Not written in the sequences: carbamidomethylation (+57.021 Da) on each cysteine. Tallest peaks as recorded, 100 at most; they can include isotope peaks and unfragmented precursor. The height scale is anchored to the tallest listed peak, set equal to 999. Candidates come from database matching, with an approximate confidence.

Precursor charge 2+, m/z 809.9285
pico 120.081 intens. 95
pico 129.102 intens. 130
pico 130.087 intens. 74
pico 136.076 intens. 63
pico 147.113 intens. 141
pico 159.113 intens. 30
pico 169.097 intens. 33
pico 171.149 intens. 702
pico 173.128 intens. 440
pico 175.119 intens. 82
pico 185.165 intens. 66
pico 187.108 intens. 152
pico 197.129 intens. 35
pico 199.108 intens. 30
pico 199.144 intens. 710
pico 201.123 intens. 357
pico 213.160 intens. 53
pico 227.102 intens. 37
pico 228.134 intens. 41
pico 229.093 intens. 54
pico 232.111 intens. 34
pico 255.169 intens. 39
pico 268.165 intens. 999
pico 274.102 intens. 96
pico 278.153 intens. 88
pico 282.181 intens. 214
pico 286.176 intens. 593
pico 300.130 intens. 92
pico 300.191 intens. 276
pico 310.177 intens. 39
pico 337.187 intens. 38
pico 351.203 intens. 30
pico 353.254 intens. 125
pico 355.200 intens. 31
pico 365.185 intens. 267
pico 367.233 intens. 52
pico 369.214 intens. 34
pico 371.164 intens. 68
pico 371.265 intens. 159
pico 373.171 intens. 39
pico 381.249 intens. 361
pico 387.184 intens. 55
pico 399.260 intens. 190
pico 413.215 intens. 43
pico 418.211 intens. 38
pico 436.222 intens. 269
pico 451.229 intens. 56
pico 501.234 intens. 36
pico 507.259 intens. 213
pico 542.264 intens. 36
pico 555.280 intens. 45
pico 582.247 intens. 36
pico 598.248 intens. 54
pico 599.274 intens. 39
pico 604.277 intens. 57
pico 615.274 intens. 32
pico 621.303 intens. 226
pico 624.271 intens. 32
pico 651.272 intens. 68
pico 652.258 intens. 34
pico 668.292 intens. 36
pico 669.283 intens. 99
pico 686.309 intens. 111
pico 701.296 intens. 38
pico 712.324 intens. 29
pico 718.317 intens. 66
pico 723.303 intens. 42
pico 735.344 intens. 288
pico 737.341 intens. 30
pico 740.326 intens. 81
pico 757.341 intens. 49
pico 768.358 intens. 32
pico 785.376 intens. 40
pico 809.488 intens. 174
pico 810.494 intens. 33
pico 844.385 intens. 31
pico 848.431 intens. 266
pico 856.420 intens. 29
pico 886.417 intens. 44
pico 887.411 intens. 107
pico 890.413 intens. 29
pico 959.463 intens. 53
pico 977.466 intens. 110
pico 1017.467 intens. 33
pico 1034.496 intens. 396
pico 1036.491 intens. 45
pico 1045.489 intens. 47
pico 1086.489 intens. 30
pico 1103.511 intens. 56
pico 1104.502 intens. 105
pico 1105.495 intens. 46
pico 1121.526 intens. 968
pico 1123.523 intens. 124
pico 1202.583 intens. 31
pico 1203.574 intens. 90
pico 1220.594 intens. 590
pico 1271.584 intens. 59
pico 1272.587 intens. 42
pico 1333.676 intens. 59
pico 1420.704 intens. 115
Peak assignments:
129.102: y1-H2O
130.087: y1-NH3
147.113: y1
159.113: internal VS-CO
169.097: internal VS-H2O
171.149: a2
173.128: internal SI-CO
185.165: internal IV-CO
187.108: internal VS
199.144: b2
201.123: internal SI
213.160: internal IV
228.134: internal LN
229.093: internal NN
268.165: b3-H2O
274.102: internal SGE
278.153: y2
282.181: internal VSI-H2O
286.176: b3
300.130: internal NNA
300.191: internal VSI
365.185: y3
371.164: internal NNAA
371.265: a4
373.171: internal VSGE
381.249: b4-H2O
399.260: b4
413.215: internal LNNA
418.211: y4-H2O
436.222: y4
507.259: y5
604.277: y6-NH3
621.303: y6
718.317: y7-NH3
735.344: y7
848.431: y8
959.463: y9-H2O
977.466: y9
1017.467: y10-NH3
1034.496: y10
1103.511: y11-H2O
1104.502: y11-NH3
1105.495: y11-NH3 M+1
1121.526: y11
1202.583: y12-H2O
1203.574: y12-NH3
1220.594: y12
1333.676: y13
1420.704: y14
Best match: VVSIVSGELNNAASMK (confident)
Modified residues: none
Molecular formula: C68H119N19O24S
Theoretical neutral mass: 1617.8396 Da
Precursor mass error: +1.8 ppm
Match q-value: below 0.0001
Protein's organism: Schistosoma mansoni
Order not shown by the fragments: none

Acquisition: The sample originates from Schistosoma mansoni. Sample conditions: material: male head; time: adult, 45 days after mouse infection; sex: male. Digest: trypsin.